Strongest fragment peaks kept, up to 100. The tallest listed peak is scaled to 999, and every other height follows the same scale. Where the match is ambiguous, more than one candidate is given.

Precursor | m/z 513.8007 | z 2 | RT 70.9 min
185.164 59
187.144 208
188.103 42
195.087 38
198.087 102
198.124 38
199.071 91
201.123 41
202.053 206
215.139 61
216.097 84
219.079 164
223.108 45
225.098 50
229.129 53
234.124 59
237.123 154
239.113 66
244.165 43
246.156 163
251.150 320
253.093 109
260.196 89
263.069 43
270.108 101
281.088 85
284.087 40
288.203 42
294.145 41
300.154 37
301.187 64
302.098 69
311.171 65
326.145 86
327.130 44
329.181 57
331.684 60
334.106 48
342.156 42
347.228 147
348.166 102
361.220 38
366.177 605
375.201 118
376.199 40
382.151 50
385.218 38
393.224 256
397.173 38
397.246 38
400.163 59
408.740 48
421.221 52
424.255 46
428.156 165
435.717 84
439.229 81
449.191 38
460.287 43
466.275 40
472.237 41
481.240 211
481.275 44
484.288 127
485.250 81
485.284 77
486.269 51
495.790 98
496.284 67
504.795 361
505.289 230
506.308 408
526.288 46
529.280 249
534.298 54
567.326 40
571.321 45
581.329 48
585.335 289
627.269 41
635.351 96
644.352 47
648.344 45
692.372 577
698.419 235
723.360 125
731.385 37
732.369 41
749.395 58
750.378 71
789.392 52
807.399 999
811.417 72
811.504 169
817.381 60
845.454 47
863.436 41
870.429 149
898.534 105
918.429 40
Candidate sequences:
* QSLLTHSIK (prob. 0.99)
Mods: none
Error: -0.1 ppm
Backbone bonds with an ion: 7 of 8
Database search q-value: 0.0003
Identified fragments: 188.103 is a2; 198.087 is b2-H2O; 199.071 is b2-NH3; 216.097 is b2; 260.196 is y2; 301.187 is a3; 311.171 is b3-H2O; 326.145 is int. THS; 329.181 is b3; 331.684 is b6-H2O++; 347.228 is y3; 375.201 is b7-H2O++; 397.246 is y7-H2O++; 424.255 is b4-H2O; 439.229 is int. LTHS; 466.275 is y4-H2O; 484.288 is y4; 504.795 is precursor-H2O++; 505.289 is precursor-NH3++; 526.288 is b5-NH3; 567.326 is y5-H2O; 585.335 is y5; 698.419 is y6; 749.395 is b7-H2O; 750.378 is b7-NH3; 811.504 is y7; 898.534 is y8

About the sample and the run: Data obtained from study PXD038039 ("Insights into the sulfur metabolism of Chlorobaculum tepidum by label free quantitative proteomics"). This sample is of Chlorobaculum tepidum TLS origin. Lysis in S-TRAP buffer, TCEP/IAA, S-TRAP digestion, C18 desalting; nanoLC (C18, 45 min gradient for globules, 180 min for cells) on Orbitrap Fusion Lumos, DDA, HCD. Sample conditions: material: whole cell lysate; time: 40 hours post incubation. Proteins were cut into peptides with trypsin. Peptide fragmentation: HCD.